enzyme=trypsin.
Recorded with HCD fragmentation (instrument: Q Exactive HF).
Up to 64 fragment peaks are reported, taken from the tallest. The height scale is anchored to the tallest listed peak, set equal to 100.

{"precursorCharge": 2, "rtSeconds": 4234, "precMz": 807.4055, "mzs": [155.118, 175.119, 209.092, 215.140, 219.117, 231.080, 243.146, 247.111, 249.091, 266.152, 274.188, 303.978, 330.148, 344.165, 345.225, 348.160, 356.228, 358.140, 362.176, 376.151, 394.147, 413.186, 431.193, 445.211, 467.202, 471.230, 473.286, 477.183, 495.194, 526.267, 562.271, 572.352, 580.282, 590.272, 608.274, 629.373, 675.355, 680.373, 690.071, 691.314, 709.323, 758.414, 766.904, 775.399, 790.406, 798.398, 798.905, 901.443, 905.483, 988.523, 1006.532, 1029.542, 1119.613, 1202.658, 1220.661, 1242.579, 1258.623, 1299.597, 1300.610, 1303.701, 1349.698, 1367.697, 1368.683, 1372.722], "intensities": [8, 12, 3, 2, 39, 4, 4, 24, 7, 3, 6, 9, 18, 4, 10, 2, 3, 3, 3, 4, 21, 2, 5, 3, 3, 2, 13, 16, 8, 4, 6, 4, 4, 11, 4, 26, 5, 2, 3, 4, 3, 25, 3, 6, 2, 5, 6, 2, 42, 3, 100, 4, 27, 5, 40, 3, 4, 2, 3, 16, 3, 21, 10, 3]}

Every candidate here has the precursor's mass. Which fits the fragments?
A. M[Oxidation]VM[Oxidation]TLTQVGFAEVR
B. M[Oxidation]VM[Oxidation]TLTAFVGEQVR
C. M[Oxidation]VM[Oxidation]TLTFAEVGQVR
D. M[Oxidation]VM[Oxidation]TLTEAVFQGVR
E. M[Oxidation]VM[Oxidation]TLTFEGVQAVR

M[Oxidation]VM[Oxidation]TLTFEGVQAVR, choice E.

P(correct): 0.99
Assignments:
m/z 175.119: y1
m/z 274.188: y2
m/z 345.225: y3
m/z 473.286: y4
m/z 572.352: y5
m/z 629.373: y6
m/z 758.414: y7
m/z 905.483: y8
m/z 1006.532: y9
m/z 1119.613: y10
m/z 1220.661: y11
m/z 1367.697: y12
m/z 247.111: b2
m/z 394.147: b3
m/z 495.194: b4
m/z 608.274: b5
m/z 709.323: b6
m/z 988.523: y9-H2O
m/z 1202.658: y11-H2O
m/z 1303.701: y12-CH4SO
m/z 1349.698: y12-H2O
m/z 330.148: b3-CH4SO
m/z 431.193: b4-CH4SO
m/z 477.183: b4-H2O
m/z 590.272: b5-H2O
m/z 691.314: b6-H2O
m/z 219.117: a2
m/z 467.202: a4
m/z 580.282: a5
m/z 798.398: precursor-H2O²⁺
m/z 215.140: internal TL
m/z 231.080: internal M[Oxidation]T-H2O
m/z 249.091: internal M[Oxidation]T
m/z 344.165: internal M[Oxidation]TL-H2O
m/z 348.160: internal VM[Oxidation]T
m/z 362.176: internal M[Oxidation]TL
m/z 798.905: precursor-H2O²⁺ M+1